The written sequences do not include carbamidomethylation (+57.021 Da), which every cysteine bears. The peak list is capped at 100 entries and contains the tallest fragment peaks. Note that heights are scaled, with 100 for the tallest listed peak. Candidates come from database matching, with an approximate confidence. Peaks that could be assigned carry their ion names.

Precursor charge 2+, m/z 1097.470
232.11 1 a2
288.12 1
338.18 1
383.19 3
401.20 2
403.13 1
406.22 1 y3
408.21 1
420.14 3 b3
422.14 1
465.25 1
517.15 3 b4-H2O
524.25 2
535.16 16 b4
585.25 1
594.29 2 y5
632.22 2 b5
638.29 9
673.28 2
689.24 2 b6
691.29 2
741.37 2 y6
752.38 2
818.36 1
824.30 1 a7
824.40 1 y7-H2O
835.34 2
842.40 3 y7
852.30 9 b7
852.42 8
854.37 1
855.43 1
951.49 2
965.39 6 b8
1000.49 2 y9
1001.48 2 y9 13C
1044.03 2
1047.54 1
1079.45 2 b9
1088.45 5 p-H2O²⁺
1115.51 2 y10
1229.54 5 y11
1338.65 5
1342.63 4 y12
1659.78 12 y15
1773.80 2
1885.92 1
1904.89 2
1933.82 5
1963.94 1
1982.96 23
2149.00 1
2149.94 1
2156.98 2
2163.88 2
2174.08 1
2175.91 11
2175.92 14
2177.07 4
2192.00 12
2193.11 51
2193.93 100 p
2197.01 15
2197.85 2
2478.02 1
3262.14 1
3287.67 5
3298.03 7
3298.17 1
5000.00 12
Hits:
* CVCDPGYLNDGTTFSTCVK 0.99
Chemical formula: C91H140N24O33S3; Monoisotopic mass: 2192.9177 Da; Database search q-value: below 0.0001

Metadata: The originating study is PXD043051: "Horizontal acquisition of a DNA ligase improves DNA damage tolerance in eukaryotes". The sample was obtained from Adineta vaga. Conditions of this sample: material: whole animal soluble protein extract. For digestion, trypsin was used. MS used: timsTOF Pro.